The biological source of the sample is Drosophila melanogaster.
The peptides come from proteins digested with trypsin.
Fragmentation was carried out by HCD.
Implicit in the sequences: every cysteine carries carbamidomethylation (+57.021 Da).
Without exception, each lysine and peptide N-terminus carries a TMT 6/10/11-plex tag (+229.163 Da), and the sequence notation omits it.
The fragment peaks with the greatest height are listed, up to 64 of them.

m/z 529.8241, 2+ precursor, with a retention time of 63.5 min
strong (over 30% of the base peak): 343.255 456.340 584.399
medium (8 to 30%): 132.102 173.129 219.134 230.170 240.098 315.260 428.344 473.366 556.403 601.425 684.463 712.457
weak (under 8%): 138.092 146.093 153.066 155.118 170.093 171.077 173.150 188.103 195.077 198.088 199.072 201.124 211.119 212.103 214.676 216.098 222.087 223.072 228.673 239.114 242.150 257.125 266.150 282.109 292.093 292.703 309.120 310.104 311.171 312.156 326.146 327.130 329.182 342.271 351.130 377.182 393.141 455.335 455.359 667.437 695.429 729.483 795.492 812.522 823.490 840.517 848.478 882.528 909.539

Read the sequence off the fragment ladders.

Precursor record: m/z 529.8241 | charge 2+ | neutral mass 1057.634 Da.

b series (read from the N-terminus; start 1.007, a proton):
b1 343.255: +342.248 = L/I with the terminal +229.16
b2 456.340: +113.085 = L/I
b3 584.399: +128.059 = Q
b4 712.457: +128.058 = Q
b5 840.517: +128.060 = Q
Last b ion to MH+ minus water: 200.11 = tentatively L/I + S, or T + V, order unknown

Combined: LLQQQ[gap 200.11]. These steps give only the mass of each gap. L is written for L/I.

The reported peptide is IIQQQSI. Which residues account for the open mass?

Gap 200.11 -> SI (200.116)
Calculated mass 1057.633 Da; observed 1057.634 Da.

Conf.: 0.95
Fragment matches: b2+ 456.340; b1+ 343.255; b3+ 584.399; intact tag 230.170; a1+ 315.260; y1+ 132.102; b4+ 712.457; y2+ 219.134; a3+ 556.403; a4+ 684.463; a2+ 428.344; y2-H2O+ 201.124; internal QS-H2O 198.088; internal QQ 257.125; y3-H2O+ 329.182; b5+ 840.517; b4-NH3+ 695.429; a5+ 812.522; internal IQ 242.150; internal QS 216.098; internal QS-CO 188.103; b6-H2O+ 909.539; b5-NH3+ 823.490